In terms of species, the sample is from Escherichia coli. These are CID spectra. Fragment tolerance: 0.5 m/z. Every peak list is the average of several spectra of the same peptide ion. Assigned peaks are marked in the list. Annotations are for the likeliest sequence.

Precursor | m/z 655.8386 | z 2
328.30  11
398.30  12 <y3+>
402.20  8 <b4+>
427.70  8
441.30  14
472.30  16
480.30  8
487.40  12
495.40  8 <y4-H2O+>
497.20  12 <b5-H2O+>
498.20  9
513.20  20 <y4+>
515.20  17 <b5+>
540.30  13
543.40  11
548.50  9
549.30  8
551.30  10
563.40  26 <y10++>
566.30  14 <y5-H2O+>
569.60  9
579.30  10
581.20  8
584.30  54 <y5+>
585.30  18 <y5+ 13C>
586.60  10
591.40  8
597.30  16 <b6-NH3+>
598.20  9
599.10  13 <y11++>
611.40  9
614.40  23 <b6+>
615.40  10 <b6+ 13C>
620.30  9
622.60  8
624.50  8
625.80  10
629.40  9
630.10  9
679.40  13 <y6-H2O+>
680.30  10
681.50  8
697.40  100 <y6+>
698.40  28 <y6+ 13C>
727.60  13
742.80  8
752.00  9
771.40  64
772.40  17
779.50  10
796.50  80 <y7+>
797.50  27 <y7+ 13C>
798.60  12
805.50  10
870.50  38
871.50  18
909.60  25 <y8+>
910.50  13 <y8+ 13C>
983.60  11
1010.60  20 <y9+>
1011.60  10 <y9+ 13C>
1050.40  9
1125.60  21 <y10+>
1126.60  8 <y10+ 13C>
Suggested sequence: NADTLVIADHNK 0.99
PTMs: none; Calculated monoisotopic mass: 1309.6626 Da; Backbone bonds with an ion: 9 of 11; Protein: Phenylalanine--tRNA ligase beta subunit (pheT, P07395)